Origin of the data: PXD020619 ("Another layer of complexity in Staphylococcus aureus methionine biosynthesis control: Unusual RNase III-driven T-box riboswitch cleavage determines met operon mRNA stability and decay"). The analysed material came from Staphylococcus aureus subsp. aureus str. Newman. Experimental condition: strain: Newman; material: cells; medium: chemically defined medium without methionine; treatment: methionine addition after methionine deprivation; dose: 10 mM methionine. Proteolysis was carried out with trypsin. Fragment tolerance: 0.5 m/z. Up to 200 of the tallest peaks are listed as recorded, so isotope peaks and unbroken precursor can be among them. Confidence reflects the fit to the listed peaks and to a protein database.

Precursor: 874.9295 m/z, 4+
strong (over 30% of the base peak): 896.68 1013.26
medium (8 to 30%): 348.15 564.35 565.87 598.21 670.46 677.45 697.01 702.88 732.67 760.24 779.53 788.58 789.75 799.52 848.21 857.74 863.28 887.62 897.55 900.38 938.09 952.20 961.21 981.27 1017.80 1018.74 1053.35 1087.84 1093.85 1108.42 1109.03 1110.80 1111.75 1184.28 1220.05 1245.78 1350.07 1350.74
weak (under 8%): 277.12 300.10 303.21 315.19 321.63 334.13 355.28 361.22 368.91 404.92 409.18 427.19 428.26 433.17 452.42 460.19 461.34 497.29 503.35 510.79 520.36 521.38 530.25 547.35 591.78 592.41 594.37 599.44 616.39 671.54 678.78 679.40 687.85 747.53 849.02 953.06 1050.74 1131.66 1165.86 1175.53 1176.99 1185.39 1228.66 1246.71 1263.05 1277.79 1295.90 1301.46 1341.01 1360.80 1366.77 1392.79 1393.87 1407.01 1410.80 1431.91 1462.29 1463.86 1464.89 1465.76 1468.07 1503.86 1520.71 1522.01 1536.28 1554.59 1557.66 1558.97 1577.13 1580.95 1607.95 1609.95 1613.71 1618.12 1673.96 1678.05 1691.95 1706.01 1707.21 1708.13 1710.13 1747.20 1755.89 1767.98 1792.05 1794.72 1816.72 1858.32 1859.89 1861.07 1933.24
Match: AFELPKLPYAFDALEPHFDKETMEIHHDR (almost certain, 99%)
Modifications: none
Error: -0.9 ppm
Share of listed intensity explained: 60%
Bond coverage: 18 of 28
From protein: Superoxide dismutase [Mn/Fe] 1 (sodA, P0A0J1)
Location: 2-30
Species: Staphylococcus aureus
Fragment annotation:
* 1013.26 = y25+++
* 896.68 = y14++ or b8+
* 598.21 = y14+++
* 952.20 = y15-H2O++
* 1108.42 = b28+++
* 1017.80 = y16++
* 1093.85 = y27+++
* 789.75 = y19+++
* 1053.35 = y17++
* 961.21 = y15++
* 1350.07 = y22++
* 938.09 = y23+++
* 1110.80 = y18++
* 848.21 = y13++ or b22-H2O+++
* 779.53 = y12++
* 1184.28 = y19++
* 564.35 = y4+
* 900.38 = y22+++
* 1220.05 = y20++
* 565.87 = b10++
* 732.67 = b13++
* 677.45 = y5+
* 799.52 = b7+
* 887.62 = y14-H2O++
* 348.15 = b3+
* 1392.79 = b12+
* 1393.87 = b12+ M+1
* 427.19 = y3+
* 461.34 = b4+
* 1277.79 = b11+
* 1707.21 = b15+ M+1
* 1165.86 = b20++
* 1463.86 = b13+
* 1706.01 = b15+
* 1557.66 = y12+